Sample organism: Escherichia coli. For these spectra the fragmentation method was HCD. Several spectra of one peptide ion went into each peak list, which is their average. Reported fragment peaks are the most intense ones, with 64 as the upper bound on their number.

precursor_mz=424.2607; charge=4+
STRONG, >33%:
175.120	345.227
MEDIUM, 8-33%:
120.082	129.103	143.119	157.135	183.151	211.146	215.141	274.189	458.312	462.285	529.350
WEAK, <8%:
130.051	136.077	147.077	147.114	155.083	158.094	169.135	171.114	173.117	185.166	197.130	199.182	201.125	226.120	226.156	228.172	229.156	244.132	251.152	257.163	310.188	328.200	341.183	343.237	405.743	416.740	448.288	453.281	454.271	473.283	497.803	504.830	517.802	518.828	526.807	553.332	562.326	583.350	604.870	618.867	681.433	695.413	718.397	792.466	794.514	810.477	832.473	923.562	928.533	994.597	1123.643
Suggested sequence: LPKDVKLEIEAIAVR, tentative, 60%; LPKDVKIEIEAIAVR, tentative, 40%
Fragment annotation for the leading candidate:
175.120	y(1)
274.189	y(2)
345.227	y(3)
173.117	y(3) 2+
458.312	y(4)
529.350	y(5)
211.146	b(2)
454.271	b(4)
681.433	b(6)
794.514	b(7)
923.562	b(8)
462.285	b(8) 2+
518.828	b(9) 2+
583.350	b(10) 2+
618.867	b(11) 2+
158.094	y(1)-NH3
257.163	y(2)-NH3
328.200	y(3)-NH3
453.281	b(8)-H2O 2+
183.151	a(2)
143.119	internal-AV-CO
171.114	internal-AV
226.156	internal-PK
228.172	internal-VK
244.132	internal-KD
341.183	internal-PKD